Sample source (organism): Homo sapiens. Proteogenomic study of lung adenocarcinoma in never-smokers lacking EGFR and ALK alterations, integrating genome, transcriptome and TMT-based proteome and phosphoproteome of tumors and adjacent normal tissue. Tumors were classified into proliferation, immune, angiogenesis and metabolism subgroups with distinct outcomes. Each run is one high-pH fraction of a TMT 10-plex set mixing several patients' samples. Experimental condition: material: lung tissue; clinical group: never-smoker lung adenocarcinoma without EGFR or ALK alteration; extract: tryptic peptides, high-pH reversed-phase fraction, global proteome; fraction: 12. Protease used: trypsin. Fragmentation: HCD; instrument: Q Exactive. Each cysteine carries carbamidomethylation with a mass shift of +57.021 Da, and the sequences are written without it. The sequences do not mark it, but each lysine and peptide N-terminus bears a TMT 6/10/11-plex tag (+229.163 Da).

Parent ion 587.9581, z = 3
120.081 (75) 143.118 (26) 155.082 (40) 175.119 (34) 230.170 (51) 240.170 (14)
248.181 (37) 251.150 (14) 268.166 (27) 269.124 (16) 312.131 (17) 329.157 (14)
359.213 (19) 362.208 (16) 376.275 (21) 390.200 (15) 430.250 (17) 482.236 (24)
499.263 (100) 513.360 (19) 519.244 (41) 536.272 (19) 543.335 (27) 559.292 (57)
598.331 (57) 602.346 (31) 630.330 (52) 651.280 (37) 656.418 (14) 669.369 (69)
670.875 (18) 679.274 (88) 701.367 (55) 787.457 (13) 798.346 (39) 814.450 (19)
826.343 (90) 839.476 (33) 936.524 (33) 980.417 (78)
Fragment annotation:
* 175.119 = y1 +R
* 329.157 = y3 +D(-h2o)G
* 499.263 = y5 +GL
* 598.331 = y6 +V
* 669.369 = y7 +A
* 839.476 = y9 +GL
* 936.524 = y10 +P
* 390.200 = b1 +C
* 519.244 = b2 +E
* 679.274 = b3 +C
* 826.343 = b4 +F
* 980.417 = b6 +PG
* 312.131 = y3-NH3
* 482.236 = y5-NH3
* 362.208 = a1
* 651.280 = a3
* 798.346 = a4
* 155.082 = PG internal
* 268.166 = PGL internal
* 120.081 = immonium F
* 230.170 = tag ion
Call: CECFPGLAVGLD(-h2o)GR 0.90
Chemical formula: C73[13C]4H121N20[15N]O22S2 | Error: -0.9 ppm | Cleavages seen: 11 of 13 | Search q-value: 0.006 | Measured neutral mass: 1760.852 Da | Order not fixed by the main ion series: G10-L11, D12-G13